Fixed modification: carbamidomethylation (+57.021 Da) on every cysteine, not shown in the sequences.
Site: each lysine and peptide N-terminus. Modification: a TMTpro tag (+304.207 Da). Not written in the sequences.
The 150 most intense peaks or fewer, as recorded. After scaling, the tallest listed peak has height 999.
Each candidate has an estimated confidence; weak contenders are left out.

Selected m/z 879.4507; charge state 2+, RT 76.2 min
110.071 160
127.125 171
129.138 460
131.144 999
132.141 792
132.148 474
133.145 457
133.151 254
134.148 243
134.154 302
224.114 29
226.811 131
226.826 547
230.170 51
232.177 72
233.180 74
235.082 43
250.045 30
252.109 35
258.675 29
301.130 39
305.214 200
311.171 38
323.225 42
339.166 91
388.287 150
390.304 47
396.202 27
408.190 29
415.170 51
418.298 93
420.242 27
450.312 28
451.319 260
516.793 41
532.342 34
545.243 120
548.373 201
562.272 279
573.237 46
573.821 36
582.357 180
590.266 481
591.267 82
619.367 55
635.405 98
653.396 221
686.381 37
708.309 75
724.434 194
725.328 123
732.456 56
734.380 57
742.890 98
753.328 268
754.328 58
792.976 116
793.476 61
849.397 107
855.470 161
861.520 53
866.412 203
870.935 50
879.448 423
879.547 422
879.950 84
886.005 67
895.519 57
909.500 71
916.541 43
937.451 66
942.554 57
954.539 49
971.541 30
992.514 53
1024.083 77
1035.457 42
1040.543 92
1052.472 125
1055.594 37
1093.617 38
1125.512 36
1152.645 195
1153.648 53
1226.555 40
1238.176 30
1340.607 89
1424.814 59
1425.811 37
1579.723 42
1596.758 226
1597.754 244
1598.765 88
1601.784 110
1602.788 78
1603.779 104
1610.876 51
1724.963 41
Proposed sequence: INTFEMPFNGQR (90%)
PTMs: only the fixed ones; Molecular formula: C72[13C]7H121N19[15N]2O22S; Monoisotopic mass: 1756.8891 Da; Mass error: -1.3 ppm; Share of listed intensity explained: 41%; Bond coverage: 5 of 11; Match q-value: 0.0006; From protein: Heptosyltransferase (Bd2366, Q6MKM2)
Peak identities:
127.125 → reporter
129.138 → reporter
131.144 → reporter
132.141 → reporter
132.148 → reporter
133.145 → reporter
133.151 → reporter
134.148 → reporter
134.154 → reporter
305.214 → tag ion
390.304 → a1
418.298 → b1
532.342 → b2
849.397 → y7
870.935 → prec-NH3++
879.448 → prec++
879.950 → prec++ M+1
909.500 → b5
1040.543 → b6
1125.512 → y9
1226.555 → y10
1340.607 → y11

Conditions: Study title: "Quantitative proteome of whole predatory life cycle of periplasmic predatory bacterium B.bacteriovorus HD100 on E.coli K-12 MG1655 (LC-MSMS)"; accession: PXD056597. Derived from Bdellovibrio bacteriovorus HD100. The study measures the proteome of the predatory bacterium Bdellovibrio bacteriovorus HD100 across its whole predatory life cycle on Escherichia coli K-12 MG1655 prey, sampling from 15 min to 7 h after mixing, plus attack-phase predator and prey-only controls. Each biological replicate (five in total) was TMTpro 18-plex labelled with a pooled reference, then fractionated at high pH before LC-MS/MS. Sample details: strain: HD100 and K-12 MG1655; material: cell pellet; genotype: wild type; medium: Ca/HEPES buffer. Protease used: trypsin. Data acquired on Orbitrap Fusion Lumos.